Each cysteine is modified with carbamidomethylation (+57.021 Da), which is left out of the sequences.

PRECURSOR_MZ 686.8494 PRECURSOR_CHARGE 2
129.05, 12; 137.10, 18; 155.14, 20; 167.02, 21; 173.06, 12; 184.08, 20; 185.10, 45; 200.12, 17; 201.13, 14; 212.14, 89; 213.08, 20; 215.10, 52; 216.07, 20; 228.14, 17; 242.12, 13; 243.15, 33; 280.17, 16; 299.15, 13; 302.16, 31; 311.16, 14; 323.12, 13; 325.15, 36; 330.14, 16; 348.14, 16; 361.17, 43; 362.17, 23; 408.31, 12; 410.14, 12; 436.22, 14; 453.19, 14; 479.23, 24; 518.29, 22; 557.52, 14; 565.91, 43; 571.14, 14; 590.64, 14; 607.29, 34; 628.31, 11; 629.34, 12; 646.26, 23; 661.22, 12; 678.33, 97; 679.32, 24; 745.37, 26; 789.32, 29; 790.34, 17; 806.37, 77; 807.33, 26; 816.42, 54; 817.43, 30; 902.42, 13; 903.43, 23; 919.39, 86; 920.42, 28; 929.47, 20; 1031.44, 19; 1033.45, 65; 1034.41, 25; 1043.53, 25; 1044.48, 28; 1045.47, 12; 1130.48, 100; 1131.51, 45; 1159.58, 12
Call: LEPNLQAQMYR(+10)
Reliability: 99%
Competing matches: none found
Modifications: a heavy SILAC label on R11 | Molecular formula: C53[13C]6H95N13[15N]4O18S | Precursor error: -0.1 ppm | Explained intensity: 52% | Bond coverage: 9 of 10 | From protein: AP-2 complex subunit alpha-2 (AP2A2, O94973) | Protein positions: 907-917 | Observed mass: 1371.684 Da | Order taken from the database: L1-E2
Peak assignments:
mz,ion
167.02,y1-H2O
185.10,y1
215.10,a2
243.15,b2
330.14,y2-H2O
348.14,y2
436.22,b4-H2O
479.23,y3
565.91,y9++
607.29,y4
678.33,y5
679.32,y5 isotope
789.32,y6-NH3
790.34,y6-NH3 isotope
806.37,y6
807.33,y6 isotope
902.42,y7-NH3
919.39,y7
920.42,y7 isotope
1033.45,y8
1034.41,y8 isotope
1130.48,y9
1131.51,y9 isotope

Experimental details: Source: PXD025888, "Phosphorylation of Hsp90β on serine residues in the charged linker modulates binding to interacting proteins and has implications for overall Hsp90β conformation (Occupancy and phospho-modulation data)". Derived from Homo sapiens. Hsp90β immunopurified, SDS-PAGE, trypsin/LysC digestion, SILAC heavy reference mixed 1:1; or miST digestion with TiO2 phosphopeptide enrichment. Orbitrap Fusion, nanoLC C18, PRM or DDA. Mass spectrometer used: Orbitrap Fusion. The fragment scans are low resolution (about ±0.5 m/z).